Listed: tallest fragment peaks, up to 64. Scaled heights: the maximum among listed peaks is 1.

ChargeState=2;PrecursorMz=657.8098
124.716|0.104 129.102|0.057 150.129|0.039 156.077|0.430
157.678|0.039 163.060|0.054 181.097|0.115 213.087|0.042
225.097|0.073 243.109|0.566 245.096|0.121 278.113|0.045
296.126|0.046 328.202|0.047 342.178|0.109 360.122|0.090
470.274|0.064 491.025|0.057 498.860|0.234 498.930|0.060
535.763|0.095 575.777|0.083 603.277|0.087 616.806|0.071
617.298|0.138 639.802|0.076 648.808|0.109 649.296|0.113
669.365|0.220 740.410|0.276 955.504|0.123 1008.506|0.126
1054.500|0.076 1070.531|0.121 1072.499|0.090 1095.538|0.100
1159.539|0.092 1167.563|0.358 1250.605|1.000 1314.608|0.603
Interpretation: M[+15.9949]PDNTAAQKVSH
ID confidence: 0.99
Chemical formula: C53H87N17O20S
Calculated monoisotopic mass: 1313.6034 Da
Share of listed intensity explained: 67%
Source protein: Myosin-9 (MYH9, P35579)
Residues: 365-376
Measured neutral mass: 1313.605 Da
Fragment annotation:
124.716|0.104(unknown) 129.102|0.057(unknown) 150.129|0.039(unknown) 156.077|0.430(y1)
157.678|0.039(unknown) 163.060|0.054(unknown) 181.097|0.115(b2-64) 213.087|0.042(internal PD)
225.097|0.073(y2-18) 243.109|0.566(y2) 245.096|0.121(b2) 278.113|0.045(unknown)
296.126|0.046(b3-64) 328.202|0.047(unknown) 342.178|0.109(y3) 360.122|0.090(b3)
470.274|0.064(y4) 491.025|0.057(unknown) 498.860|0.234(unknown) 498.930|0.060(unknown)
535.763|0.095(y10^2) 575.777|0.083(y11-17^2) 603.277|0.087(unknown) 616.806|0.071(unknown)
617.298|0.138(unknown) 639.802|0.076(unknown) 648.808|0.109(precursor-18^2) 649.296|0.113(precursor-17^2)
669.365|0.220(y6) 740.410|0.276(y7) 955.504|0.123(y9) 1008.506|0.126(b10-64)
1054.500|0.076(b10-18) 1070.531|0.121(y10) 1072.499|0.090(b10) 1095.538|0.100(b11-64)
1159.539|0.092(b11) 1167.563|0.358(y11) 1250.605|1.000(unknown) 1314.608|0.603(precursor)

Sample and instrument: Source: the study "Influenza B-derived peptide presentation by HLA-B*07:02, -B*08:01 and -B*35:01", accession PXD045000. The biological source of the sample is Homo sapiens. Recorded for this sample: strain: C1R.B*35:01; material: B-lymphoblastoid cells; genotype: transfected with HLA-B*35:01; treatment: uninfected; extract: HLA class I peptides immunopurified with W6/32 antibody; fraction: pool 6. Undigested sample; no protease applied. Acquisition instrument: Q Exactive.